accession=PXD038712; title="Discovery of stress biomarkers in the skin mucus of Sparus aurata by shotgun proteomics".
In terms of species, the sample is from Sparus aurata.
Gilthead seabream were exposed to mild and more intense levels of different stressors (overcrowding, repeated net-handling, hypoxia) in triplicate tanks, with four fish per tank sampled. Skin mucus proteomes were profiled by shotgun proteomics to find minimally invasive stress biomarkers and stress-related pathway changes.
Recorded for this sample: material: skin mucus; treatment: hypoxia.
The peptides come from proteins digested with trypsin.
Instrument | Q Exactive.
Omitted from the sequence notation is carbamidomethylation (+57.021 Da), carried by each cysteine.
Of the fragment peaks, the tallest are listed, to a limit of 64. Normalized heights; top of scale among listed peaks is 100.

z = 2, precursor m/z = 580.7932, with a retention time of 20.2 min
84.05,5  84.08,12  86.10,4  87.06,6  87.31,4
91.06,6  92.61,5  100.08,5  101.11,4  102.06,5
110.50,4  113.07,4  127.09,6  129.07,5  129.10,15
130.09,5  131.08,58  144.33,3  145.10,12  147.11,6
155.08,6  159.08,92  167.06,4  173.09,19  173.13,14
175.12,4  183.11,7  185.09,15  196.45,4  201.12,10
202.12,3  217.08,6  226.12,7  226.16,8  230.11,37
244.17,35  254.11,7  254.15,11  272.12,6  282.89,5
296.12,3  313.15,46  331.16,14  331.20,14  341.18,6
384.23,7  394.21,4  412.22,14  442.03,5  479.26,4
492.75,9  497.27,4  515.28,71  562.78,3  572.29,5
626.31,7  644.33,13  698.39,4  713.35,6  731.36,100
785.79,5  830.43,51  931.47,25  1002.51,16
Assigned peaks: 147.11 is y1, 244.17 is y2, 331.20 is y3, 515.28 is y5, 644.33 is y6, 731.36 is y7, 830.43 is y8, 931.47 is y9, 1002.51 is y10, 159.08 is b2, 230.11 is b3, 331.16 is b4, 129.10 is y1-H2O, 130.09 is y1-NH3, 226.16 is y2-H2O, 497.27 is y5-H2O, 626.31 is y6-H2O, 713.35 is y7-H2O, 492.75 is y10-H2O²⁺, 313.15 is b4-H2O, 412.22 is b5-H2O, 131.08 is a2, 202.12 is a3, 145.10 is internal-AT-CO, 155.08 is internal-AT-H2O, 173.09 is internal-AT, 173.13 is internal-TV-CO, 183.11 is internal-TV-H2O, 185.09 is internal-PS, 201.12 is internal-TV, 217.08 is internal-SE, 254.11 is internal-PSS-H2O, 272.12 is internal-PSS, 84.05 is immonium E-H2O, 84.08 is immonium K-NH3, 101.11 is immonium K, 102.06 is immonium E
Candidate peptides:
1. SAATVSEPSSPK: confident
PTMs: none
Precursor error: -0.2 ppm
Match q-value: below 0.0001
From protein: Leucine zipper protein 1 (LUZP1, A0A671VAZ9)
Species: Sparus aurata
Neutral mass: 1159.572 Da